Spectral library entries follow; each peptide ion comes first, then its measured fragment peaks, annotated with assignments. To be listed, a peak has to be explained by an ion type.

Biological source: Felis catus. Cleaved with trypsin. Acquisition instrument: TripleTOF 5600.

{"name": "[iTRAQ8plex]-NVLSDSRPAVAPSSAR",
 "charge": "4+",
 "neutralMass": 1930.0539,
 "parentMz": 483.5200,
 "peakList": {"1300.662": [0.112, "y13"], "1098.601": [0.190, "y11"], "1081.561": [0.037, "y11-NH3"], "1011.557": [0.030, "y10"], "855.457": [0.249, "y9"], "838.435": [0.029, "y9-NH3"], "833.478": [0.044, "b5"], "758.419": [0.091, "y8"], "699.379": [0.029, "b11-NH3^2"], "631.399": [0.048, "b3"], "588.315": [0.051, "y6"], "523.282": [0.033, "int(PAVAPS)"], "518.323": [0.237, "b2"], "517.273": [0.215, "y5"], "500.237": [0.045, "y5-NH3"], "499.262": [0.040, "y5-H2O"], "446.201": [0.036, "int(SDSR)"], "420.216": [0.162, "y4"], "419.253": [1.000, "b1"], "412.230": [0.053, "int(SRPA)"], "403.195": [0.030, "y4-NH3"], "391.256": [0.039, "a1"], "333.185": [0.044, "y3"], "305.212": [0.095, "tag ion"], "268.163": [0.044, "int(PAV)"], "259.139": [0.052, "y5^2"], "246.157": [0.042, "y2"], "175.118": [0.154, "y1"], "158.092": [0.116, "y1-NH3"]}}
ID confidence: secure

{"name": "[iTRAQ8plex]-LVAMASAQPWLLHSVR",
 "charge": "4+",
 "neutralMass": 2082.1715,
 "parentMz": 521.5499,
 "peakList": {"1347.729": [0.028, "y12-NH3"], "1206.657": [0.067, "y10"], "1135.652": [0.056, "y9"], "1118.617": [0.056, "y9-NH3"], "1007.591": [0.461, "y8"], "990.544": [0.070, "y8-NH3"], "724.457": [0.125, "y6"], "719.455": [0.073, "b4"], "611.365": [0.169, "y5"], "559.319": [0.059, "y9-H2O^2"], "517.377": [0.223, "b2"], "510.318": [0.095, "int(PWLL)"], "504.294": [0.070, "y8^2"], "498.285": [0.189, "y4"], "489.372": [0.077, "a2"], "481.253": [0.139, "y4-NH3"], "480.273": [0.070, "y4-H2O"], "418.295": [1.000, "b1"], "397.226": [0.153, "int(PWL)"], "390.300": [0.167, "a1"], "361.226": [0.098, "y3"], "344.200": [0.070, "y3-NH3"], "305.214": [0.415, "tag ion"], "175.117": [0.153, "y1"], "159.093": [0.153, "Imm-W"], "110.071": [0.139, "Imm-H"], "104.054": [0.111, "Imm-M"]}}
ID confidence: secure

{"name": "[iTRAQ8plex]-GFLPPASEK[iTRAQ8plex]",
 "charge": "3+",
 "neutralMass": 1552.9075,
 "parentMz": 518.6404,
 "peakList": {"835.489": [0.258, "y5"], "738.416": [0.200, "y4"], "667.397": [0.230, "y3"], "622.384": [0.688, "b3"], "594.383": [0.160, "a3"], "580.359": [0.280, "y2"], "509.294": [0.810, "b2"], "481.304": [1.000, "a2"], "466.774": [0.107, "y6^2"], "451.310": [0.312, "y1"], "362.237": [0.673, "b1"], "361.211": [0.081, "y4-NH3^2"], "353.180": [0.120, "int(PPAS)"], "305.210": [0.347, "tag ion"]}}
ID confidence: secure

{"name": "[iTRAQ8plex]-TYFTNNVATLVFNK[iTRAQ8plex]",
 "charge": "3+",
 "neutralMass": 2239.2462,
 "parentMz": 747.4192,
 "peakList": {"1298.671": [0.370, "b9-H2O"], "1144.572": [0.711, "b7"], "1096.664": [0.307, "y7"], "1045.538": [1.000, "b6"], "1028.479": [0.369, "b6-NH3"], "931.477": [1.000, "b5"], "811.500": [0.448, "y4"], "712.428": [0.755, "y3"], "569.326": [0.816, "b2"], "565.354": [0.553, "y2"], "551.304": [0.370, "b2-H2O"], "406.247": [0.370, "y4^2"]}}
ID confidence: secure

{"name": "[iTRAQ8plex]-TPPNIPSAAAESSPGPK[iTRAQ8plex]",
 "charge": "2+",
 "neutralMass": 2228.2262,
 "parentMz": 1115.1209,
 "peakList": {"1440.777": [0.073, "b12"], "1402.750": [0.428, "y12"], "1353.745": [0.134, "b11"], "1305.674": [0.047, "y11"], "1218.685": [0.082, "y10"], "1106.619": [0.141, "precursor-NH3^2"], "1106.105": [0.060, "precursor-H2O^2"], "1005.540": [0.091, "y7"], "913.005": [0.692, "y16^2 iso1"], "912.504": [0.452, "y16^2"], "903.485": [0.089, "y16-H2O^2"], "876.513": [0.164, "y6"], "827.490": [0.180, "b5"], "809.474": [0.119, "b5-H2O"], "799.503": [0.082, "a5"], "789.489": [0.077, "y5"], "714.395": [0.123, "b4"], "702.445": [0.256, "y4"], "527.248": [0.060, "int(PSAAAE)"], "485.294": [0.082, "b2-H2O"], "451.314": [0.052, "y1"], "422.241": [0.337, "int(PPNI)"], "406.261": [1.000, "b1"], "378.268": [0.067, "a1"], "309.155": [0.064, "int(PPN)"]}}
ID confidence: secure

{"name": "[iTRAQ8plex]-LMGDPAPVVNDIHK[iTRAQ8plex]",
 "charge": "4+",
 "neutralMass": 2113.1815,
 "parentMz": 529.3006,
 "peakList": {"1225.721": [0.066, "y8"], "1029.601": [0.237, "y6"], "930.529": [0.151, "y5"], "818.430": [0.086, "b5"], "816.488": [0.162, "y4"], "721.395": [0.645, "b4"], "638.353": [0.079, "int(PVVNDI)"], "606.367": [0.149, "b3"], "588.376": [0.171, "y2"], "451.318": [1.000, "y1"], "418.296": [0.946, "b1"], "390.302": [0.096, "a1"], "329.146": [0.210, "int(VND)"], "304.095": [0.122, "int(MGD)"], "270.109": [0.174, "int(GDP)"], "110.071": [0.354, "Imm-H"], "104.054": [0.114, "Imm-M"]}}
ID confidence: secure